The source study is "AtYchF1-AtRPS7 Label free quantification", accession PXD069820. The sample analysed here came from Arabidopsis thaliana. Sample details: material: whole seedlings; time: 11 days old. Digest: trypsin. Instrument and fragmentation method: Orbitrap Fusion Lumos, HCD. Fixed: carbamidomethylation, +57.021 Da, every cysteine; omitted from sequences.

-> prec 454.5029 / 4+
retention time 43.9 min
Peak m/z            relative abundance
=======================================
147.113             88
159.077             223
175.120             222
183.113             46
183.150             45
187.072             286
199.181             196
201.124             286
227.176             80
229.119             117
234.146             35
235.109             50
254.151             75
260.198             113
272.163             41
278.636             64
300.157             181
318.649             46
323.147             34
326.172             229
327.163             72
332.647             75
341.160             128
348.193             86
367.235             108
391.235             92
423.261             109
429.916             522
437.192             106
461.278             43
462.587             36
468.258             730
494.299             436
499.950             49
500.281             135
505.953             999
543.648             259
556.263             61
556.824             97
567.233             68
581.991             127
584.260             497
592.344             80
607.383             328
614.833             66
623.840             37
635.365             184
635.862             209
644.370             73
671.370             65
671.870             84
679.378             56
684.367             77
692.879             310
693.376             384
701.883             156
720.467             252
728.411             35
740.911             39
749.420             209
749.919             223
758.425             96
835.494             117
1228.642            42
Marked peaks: 175.120 = y1 +R, 644.370 = y11++, 429.916 = y11+++, 701.883 = y12++ +D, 468.258 = y12+++, 758.425 = y13++ +L, 505.953 = y13+++, 543.648 = y14+++ +I, 581.991 = y15+++ +D, 187.072 = b2 +AD, 300.157 = b3 +I, 500.281 = y8-NH3++, 556.824 = y9-NH3++, 592.344 = y10-NH3++, 635.365 = y11-H2O++, 635.862 = y11-NH3++, 692.879 = y12-H2O++, 693.376 = y12-NH3++, 749.420 = y13-H2O++, 749.919 = y13-NH3++, 159.077 = a2, 272.163 = a3, 199.181 = int. IL-CO, 201.124 = int. DI-CO, 227.176 = int. IL, 229.119 = int. DI
Sequences that fit:
  ADILDSALLRPGRFDR (highly likely)
Chemical formula: C79H131N25O24; Calculated monoisotopic mass: 1813.9799 Da; Intensity explained: 62%; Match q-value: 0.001; Residues whose order the peaks leave open: S6-D15